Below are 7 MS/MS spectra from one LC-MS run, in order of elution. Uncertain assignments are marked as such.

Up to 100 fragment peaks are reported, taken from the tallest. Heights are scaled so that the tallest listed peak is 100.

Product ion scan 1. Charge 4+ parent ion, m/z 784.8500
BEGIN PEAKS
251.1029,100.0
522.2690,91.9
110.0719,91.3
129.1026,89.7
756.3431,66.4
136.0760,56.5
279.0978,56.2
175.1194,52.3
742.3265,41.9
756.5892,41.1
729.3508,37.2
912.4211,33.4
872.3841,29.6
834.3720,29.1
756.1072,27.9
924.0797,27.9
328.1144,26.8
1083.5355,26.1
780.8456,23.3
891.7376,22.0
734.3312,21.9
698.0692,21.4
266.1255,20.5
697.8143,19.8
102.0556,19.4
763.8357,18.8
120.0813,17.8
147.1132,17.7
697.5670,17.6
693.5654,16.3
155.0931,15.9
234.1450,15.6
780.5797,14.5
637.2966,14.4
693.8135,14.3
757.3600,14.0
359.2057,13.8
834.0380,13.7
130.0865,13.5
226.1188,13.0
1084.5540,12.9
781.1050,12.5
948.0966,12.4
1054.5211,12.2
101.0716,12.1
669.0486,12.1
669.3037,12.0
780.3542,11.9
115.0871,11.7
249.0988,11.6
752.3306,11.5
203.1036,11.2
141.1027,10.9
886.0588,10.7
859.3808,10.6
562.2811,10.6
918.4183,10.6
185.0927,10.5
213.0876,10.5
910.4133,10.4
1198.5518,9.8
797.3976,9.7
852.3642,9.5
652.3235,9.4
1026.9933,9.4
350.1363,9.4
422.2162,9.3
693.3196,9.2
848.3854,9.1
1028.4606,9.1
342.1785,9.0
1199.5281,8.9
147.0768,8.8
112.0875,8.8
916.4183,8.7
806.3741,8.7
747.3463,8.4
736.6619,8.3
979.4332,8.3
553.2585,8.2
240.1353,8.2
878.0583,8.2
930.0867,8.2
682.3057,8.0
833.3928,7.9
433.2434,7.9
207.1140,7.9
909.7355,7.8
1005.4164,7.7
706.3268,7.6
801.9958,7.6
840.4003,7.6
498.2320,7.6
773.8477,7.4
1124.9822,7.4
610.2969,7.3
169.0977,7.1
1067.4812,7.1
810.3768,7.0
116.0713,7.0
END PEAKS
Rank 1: DYAPPPRDYTYRDYGHSSSRDDYPSR, fairly confident
Elemental formula: C136H190N40O47 | Calculated monoisotopic mass: 3135.3707 Da | Error: +0.1 ppm
Matched peaks: 110.0719 (imm H) | 112.0875 (imm R-17) | 136.0760 (imm Y) | 175.1194 (y1) | 251.1029 (a2) | 279.0978 (b2) | 342.1785 (y3-17) | 350.1363 (b3) | 359.2057 (y3) | 498.2320 (y8^2) | 522.2690 (y4) | 637.2966 (y5) | 682.3057 (y12^2) | 697.5670 (y23^4) | 697.8143 (y23^4 iso1) | 698.0692 (y23^4 iso2) | 742.3265 (y18^3) | 752.3306 (y6) | 763.8357 (y13^2) | 780.3542 (precursor-18^4) | 797.3976 (b7) | 834.0380 (b21^3) | 834.3720 (b21^3 iso1) | 872.3841 (b22^3) | 912.4211 (b8)

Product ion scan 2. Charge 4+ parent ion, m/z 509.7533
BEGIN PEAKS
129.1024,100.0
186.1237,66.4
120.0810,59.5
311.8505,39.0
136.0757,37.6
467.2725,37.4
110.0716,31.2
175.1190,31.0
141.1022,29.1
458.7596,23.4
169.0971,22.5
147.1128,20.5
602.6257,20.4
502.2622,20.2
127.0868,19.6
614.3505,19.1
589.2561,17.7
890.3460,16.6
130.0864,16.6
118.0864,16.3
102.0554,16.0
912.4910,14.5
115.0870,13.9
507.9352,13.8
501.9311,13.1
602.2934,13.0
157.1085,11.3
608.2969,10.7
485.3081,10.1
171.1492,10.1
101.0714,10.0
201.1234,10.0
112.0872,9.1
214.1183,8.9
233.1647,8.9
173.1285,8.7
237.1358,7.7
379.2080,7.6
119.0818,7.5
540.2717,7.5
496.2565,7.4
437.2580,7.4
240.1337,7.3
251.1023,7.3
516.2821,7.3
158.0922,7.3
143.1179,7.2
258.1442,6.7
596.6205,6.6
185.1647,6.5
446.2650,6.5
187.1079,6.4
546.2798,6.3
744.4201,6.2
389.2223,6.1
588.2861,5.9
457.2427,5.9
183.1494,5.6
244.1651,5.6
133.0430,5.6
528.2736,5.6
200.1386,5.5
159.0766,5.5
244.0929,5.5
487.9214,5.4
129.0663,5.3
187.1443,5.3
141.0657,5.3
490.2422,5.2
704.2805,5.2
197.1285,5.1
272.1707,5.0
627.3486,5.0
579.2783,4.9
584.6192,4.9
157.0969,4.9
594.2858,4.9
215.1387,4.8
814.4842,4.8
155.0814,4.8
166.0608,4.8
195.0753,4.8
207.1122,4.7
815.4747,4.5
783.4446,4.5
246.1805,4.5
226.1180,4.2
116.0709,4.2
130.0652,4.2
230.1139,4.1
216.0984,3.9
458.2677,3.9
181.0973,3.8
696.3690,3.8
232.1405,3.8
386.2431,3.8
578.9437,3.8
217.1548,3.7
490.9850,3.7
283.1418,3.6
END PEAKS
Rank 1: NVADDTRSEDLRREFGR, confident
Elemental formula: C82H134N30O31 | Calculated monoisotopic mass: 2034.9831 Da | Error: +0.5 ppm
Matched peaks: 102.0554 (imm E) | 112.0872 (imm R-17) | 120.0810 (imm F) | 157.1085 (y1-18) | 158.0922 (y1-17) | 175.1190 (y1) | 186.1237 (a2) | 214.1183 (b2) | 232.1405 (y2) | 311.8505 (y7^3) | 379.2080 (y3) | 458.2677 (y7-18^2) | 458.7596 (y7-17^2) | 467.2725 (y7^2) | 490.2422 (y4-18) | 507.9352 (y12^3) | 546.2798 (y13^3) | 584.6192 (y14^3) | 602.2934 (b15^3) | 602.6257 (b15^3 iso1) | 608.2969 (y15^3)

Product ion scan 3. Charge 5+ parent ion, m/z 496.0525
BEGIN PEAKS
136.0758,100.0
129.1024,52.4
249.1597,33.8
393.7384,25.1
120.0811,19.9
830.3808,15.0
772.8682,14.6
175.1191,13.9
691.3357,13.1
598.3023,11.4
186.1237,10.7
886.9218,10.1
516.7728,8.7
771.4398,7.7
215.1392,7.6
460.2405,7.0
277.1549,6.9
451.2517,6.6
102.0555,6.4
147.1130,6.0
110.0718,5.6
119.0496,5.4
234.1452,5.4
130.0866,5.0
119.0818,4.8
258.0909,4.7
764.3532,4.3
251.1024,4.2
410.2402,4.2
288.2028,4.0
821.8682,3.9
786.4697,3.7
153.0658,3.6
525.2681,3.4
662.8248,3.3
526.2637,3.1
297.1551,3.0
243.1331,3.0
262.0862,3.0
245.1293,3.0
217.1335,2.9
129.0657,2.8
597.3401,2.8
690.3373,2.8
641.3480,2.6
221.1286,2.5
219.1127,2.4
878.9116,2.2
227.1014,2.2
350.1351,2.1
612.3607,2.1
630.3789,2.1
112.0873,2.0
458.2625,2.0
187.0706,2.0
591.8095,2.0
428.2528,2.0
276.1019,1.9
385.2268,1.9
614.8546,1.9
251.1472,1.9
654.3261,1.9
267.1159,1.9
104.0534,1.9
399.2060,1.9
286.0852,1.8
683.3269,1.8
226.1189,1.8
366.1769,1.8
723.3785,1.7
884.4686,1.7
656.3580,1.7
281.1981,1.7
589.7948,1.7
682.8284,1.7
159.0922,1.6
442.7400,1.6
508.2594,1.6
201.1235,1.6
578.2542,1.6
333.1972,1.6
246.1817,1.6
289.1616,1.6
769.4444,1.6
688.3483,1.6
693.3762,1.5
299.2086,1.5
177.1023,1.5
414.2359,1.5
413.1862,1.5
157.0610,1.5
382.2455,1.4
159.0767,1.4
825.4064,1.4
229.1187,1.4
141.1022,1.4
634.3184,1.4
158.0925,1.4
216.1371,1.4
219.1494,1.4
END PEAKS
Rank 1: IYLEGKIDYGEYMDKNNVRR, confident
Elemental formula: C109H170N30O34S | Calculated monoisotopic mass: 2475.2216 Da | Error: +1.8 ppm
Matched peaks: 102.0555 (imm E) | 104.0534 (imm M) | 112.0873 (imm R-17) | 136.0758 (imm Y) | 158.0925 (y1-17) | 159.0767 (int EG-28) | 175.1191 (y1) | 186.1237 (int GK) | 187.0706 (int EG) | 201.1235 (int ID-28) | 215.1392 (int LE-28) | 229.1187 (int ID) | 243.1331 (int LE) | 249.1597 (a2) | 277.1549 (b2) | 299.2086 (int GKI) | 350.1351 (int YGE) | 385.2268 (y6-17^2) | 393.7384 (y6^2) | 399.2060 (y9^3) | 414.2359 (int GKID) | 428.2528 (int LEGK) | 442.7400 (y7-17^2) | 451.2517 (y7^2) | 508.2594 (y8-17^2) | 516.7728 (y8^2) | 589.7948 (y9-17^2) | 598.3023 (y9^2) | 634.3184 (y15^3) | 641.3480 (y5-17) | 662.8248 (y10^2) | 682.8284 (y11-17^2) | 683.3269 (y11-17^2 iso1) | 691.3357 (y11^2) | 764.3532 (y12-17^2) | 769.4444 (y6-17) | 772.8682 (y12^2) | 786.4697 (y6) | 821.8682 (y13-17^2) | 830.3808 (y13^2) | 884.4686 (y7-17) | 886.9218 (y14^2)

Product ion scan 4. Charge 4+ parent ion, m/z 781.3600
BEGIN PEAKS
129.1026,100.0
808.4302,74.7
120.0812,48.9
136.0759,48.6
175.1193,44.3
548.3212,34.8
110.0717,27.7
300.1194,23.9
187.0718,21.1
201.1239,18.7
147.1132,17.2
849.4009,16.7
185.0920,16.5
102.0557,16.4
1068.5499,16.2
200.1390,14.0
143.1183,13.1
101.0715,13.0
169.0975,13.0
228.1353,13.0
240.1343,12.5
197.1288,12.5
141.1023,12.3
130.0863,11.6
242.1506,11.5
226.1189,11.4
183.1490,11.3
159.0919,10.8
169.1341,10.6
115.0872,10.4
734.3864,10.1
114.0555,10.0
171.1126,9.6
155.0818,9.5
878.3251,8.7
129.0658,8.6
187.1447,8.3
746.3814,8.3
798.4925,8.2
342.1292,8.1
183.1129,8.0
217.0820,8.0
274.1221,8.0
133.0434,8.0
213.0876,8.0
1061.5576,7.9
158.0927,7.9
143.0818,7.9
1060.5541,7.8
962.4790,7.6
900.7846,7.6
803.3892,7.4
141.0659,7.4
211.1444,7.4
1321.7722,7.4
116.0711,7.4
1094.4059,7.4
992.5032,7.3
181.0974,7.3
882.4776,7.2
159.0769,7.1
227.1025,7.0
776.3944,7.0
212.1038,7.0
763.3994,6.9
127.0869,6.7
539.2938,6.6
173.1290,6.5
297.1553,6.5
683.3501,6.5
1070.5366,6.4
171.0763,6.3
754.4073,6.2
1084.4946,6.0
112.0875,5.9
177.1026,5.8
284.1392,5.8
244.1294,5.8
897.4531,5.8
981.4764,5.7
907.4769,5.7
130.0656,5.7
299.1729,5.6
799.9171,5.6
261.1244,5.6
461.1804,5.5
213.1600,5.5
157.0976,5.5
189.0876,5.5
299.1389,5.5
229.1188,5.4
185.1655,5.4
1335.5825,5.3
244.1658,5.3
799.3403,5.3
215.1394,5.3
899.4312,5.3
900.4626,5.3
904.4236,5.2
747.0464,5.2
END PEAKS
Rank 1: (+43.01)-AADISESSGADC(+57.02)KGDPRNSAKLDADYPLR, tentative
Matched peaks: 102.0557 (imm E) | 112.0875 (imm R-17) | 133.0434 (imm C(cam)) | 136.0759 (imm Y) | 158.0927 (a2) | 175.1193 (y1) | 461.1804 (int DC(+57.02)KG) | 539.2938 (y14^3) | 548.3212 (y4) | 734.3864 (y6) | 799.9171 (y14-17^2) | 808.4302 (y14^2) | 849.4009 (y7) | 962.4790 (y8)

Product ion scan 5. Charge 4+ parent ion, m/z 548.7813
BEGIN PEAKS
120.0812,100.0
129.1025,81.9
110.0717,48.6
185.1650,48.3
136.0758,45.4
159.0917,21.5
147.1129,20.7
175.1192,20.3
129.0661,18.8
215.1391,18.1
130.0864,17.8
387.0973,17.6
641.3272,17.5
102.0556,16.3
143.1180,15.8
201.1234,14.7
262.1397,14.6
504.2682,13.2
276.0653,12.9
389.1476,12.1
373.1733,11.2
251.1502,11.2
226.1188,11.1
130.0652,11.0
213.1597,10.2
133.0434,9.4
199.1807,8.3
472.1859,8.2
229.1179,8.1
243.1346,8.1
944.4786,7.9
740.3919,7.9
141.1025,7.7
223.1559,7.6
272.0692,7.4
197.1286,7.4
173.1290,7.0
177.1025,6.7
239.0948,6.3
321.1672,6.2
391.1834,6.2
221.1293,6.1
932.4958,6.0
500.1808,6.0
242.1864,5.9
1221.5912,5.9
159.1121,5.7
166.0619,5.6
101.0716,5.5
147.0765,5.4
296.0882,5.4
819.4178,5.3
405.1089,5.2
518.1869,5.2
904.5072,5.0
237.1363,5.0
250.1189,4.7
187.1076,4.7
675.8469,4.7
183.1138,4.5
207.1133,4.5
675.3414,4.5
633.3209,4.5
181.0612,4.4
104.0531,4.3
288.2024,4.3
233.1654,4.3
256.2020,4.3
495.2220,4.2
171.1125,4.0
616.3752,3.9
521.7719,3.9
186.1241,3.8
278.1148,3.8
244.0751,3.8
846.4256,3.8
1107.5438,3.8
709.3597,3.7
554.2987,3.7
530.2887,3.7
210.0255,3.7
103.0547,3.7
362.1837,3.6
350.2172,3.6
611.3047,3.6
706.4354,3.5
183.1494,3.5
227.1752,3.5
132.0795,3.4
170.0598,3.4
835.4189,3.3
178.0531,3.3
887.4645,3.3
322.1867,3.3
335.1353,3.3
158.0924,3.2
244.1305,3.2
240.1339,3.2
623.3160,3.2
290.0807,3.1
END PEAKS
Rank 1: VLEC(+57.02)DIIKNYGFVHIEDK, confident
Elemental formula: C99H154N24O30S | Calculated monoisotopic mass: 2191.0983 Da | Error: -1.0 ppm
Matched peaks: 102.0556 (imm E) | 110.0717 (imm H) | 120.0812 (imm F) | 129.1025 (y1-18) | 130.0864 (y1-17) | 133.0434 (imm C(cam)) | 136.0758 (imm Y) | 147.1129 (y1) | 185.1650 (a2) | 199.1807 (int II-28) | 201.1234 (int DI-28) | 213.1597 (b2) | 215.1391 (int LE-28) | 223.1559 (int HI-28) | 227.1752 (int II) | 229.1179 (int DI) | 237.1363 (int VH) | 242.1864 (int IK) | 243.1346 (int LE) | 244.1305 (y2-18) | 250.1189 (int NY-28) | 251.1502 (int HI) | 262.1397 (y2) | 272.0692 (int EC(+57.02)-18) | 276.0653 (int C(+57.02)D) | 278.1148 (int NY) | 290.0807 (int EC(+57.02)) | 321.1672 (y5^2) | 335.1353 (int NYG) | 350.2172 (int VHI) | 362.1837 (y6-17^2) | 373.1733 (y3-18) | 387.0973 (int EC(+57.02)D-18) | 389.1476 (int C(+57.02)DI) | 391.1834 (y3) | 405.1089 (int EC(+57.02)D) | 495.2220 (int HIED) | 504.2682 (y4) | 611.3047 (y10^2) | 623.3160 (y5-18) | 641.3272 (y5) | 675.3414 (y11^2) | 675.8469 (y11^2 iso1) | 740.3919 (y6) | 887.4645 (y7) | 944.4786 (y8) | 1107.5438 (y9) | 1221.5912 (y10)

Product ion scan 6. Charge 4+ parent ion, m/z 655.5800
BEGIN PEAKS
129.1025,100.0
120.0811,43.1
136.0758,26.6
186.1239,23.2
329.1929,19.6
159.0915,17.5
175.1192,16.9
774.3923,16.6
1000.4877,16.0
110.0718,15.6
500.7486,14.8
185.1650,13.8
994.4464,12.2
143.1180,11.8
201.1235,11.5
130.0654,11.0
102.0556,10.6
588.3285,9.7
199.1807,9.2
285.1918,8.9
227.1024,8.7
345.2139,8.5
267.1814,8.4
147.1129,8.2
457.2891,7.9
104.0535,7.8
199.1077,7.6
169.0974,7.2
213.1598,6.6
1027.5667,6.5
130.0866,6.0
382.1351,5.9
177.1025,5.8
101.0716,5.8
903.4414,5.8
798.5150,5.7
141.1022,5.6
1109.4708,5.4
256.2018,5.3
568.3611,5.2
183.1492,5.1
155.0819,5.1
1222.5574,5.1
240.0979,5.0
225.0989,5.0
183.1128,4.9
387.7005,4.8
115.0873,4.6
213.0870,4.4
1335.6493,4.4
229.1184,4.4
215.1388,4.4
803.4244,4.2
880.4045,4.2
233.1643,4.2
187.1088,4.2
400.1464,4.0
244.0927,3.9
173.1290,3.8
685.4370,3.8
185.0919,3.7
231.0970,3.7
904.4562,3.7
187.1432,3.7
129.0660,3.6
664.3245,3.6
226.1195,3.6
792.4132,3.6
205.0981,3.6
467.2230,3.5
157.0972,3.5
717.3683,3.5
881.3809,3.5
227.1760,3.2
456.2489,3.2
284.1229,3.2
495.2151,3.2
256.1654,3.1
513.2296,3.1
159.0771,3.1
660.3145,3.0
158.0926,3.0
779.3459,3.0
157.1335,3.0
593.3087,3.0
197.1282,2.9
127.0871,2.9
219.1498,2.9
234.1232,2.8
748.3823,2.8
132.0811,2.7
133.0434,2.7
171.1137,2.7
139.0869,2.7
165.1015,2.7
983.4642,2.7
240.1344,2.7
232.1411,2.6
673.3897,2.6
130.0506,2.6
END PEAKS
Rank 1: GKVLIDIREYWMDPEGEMKPGR, confident
Elemental formula: C116H183N31O34S2 | Calculated monoisotopic mass: 2618.2985 Da | Error: -2.9 ppm
Matched peaks: 102.0556 (imm E) | 104.0535 (imm M) | 136.0758 (imm Y) | 158.0926 (y1-17) | 159.0915 (imm W) | 165.1015 (y3^2) | 169.0974 (b2-17) | 175.1192 (y1) | 186.1239 (b2) | 232.1411 (y2) | 267.1814 (b3-18) | 284.1229 (int PEG) | 285.1918 (b3) | 329.1929 (y3) | 387.7005 (y7^2) | 457.2891 (y4) | 500.7486 (y9^2) | 588.3285 (y5) | 717.3683 (y6) | 774.3923 (y7) | 903.4414 (y8) | 983.4642 (y9-17) | 1000.4877 (y9)

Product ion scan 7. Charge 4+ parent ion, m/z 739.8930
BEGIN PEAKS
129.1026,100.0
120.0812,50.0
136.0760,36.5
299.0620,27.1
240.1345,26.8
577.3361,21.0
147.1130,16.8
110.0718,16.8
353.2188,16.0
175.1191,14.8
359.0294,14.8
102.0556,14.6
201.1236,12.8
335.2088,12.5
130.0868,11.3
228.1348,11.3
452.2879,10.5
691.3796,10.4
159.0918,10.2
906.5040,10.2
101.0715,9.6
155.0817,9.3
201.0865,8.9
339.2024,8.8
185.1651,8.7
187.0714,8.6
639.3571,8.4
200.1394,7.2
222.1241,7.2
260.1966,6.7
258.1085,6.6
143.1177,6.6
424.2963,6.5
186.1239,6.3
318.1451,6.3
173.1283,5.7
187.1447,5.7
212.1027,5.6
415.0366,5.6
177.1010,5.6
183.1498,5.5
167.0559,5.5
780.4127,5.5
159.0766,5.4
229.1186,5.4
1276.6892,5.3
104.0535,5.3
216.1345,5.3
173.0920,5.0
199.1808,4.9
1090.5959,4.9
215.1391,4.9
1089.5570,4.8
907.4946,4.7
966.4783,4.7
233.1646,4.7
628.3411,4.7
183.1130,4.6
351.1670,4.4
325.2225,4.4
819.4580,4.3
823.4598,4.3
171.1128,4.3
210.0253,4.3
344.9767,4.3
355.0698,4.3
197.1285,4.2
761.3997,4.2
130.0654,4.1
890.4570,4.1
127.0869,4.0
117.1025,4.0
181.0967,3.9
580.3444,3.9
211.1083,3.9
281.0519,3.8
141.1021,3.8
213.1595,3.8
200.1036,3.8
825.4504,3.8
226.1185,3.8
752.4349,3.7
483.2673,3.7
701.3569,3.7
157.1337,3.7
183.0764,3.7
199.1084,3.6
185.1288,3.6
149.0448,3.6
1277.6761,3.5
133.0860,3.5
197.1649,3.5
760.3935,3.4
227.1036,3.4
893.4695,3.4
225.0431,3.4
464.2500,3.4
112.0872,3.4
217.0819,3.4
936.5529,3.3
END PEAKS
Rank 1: (-17.03)-QKIVQAEGEAEAAKMLGEALSKNPGYIK, fairly confident
Elemental formula: C130H214N34O42S | Calculated monoisotopic mass: 2955.5376 Da | Error: +1.8 ppm
Matched peaks: 101.0715 (imm Q) | 102.0556 (imm E) | 104.0535 (imm M) | 129.1026 (y1-18) | 130.0868 (y1-17) | 136.0760 (imm Y) | 147.1130 (y1) | 222.1241 (b2-18) | 240.1345 (b2) | 258.1085 (int AEG) | 260.1966 (y2) | 318.1451 (int PGY) | 325.2225 (a3) | 335.2088 (b3-18) | 353.2188 (b3) | 452.2879 (b4) | 577.3361 (y5) | 580.3444 (b5) | 691.3796 (y6) | 906.5040 (y8) | 1276.6892 (y12)

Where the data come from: The sample comes from Homo sapiens. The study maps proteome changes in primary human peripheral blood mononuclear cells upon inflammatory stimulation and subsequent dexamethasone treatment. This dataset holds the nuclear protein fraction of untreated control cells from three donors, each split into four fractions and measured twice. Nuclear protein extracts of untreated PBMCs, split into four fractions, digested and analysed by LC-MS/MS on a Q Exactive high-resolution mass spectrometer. Conditions of this sample: material: peripheral blood mononuclear cells; treatment: untreated control; extract: nuclear proteins; method: Q Exactive LC-MS/MS. enzyme=trypsin. For these spectra the fragmentation method was HCD.